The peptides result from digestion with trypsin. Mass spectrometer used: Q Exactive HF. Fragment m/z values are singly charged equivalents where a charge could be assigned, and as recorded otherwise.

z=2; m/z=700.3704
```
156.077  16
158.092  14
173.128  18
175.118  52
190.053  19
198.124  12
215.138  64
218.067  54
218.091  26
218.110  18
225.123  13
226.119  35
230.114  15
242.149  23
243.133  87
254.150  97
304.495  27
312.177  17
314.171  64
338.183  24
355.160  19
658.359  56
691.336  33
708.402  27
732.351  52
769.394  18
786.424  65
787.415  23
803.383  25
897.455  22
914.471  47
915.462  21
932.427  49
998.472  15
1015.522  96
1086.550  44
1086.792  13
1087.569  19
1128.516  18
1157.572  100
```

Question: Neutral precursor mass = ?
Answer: Computed: 1398.726 Da. Method: (m/z − 1.00728) × 2.

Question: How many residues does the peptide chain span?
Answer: The peptide has 12 residues.

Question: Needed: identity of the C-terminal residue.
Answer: Arginine (R)

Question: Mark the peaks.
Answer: 175.118 is y_1 | 658.359 is y_5 | 786.424 is y_6 | 914.471 is y_7 | 1015.522 is y_8 | 1086.550 is y_9 | 243.133 is b_2 | 314.171 is b_3 | 158.092 is y_1-NH3 | 769.394 is y_6-NH3 | 897.455 is y_7-NH3 | 225.123 is b_2-H2O | 215.138 is a_2 | 230.114 is TQ internal | 242.149 is QL internal

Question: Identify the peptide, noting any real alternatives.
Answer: LEAATQQNQQLR
Estimated confidence: 0.99
Also possible: none close

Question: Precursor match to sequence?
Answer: Calculated m/z: 700.3680; error: +3.4 ppm.

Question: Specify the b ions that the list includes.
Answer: b2 and b3.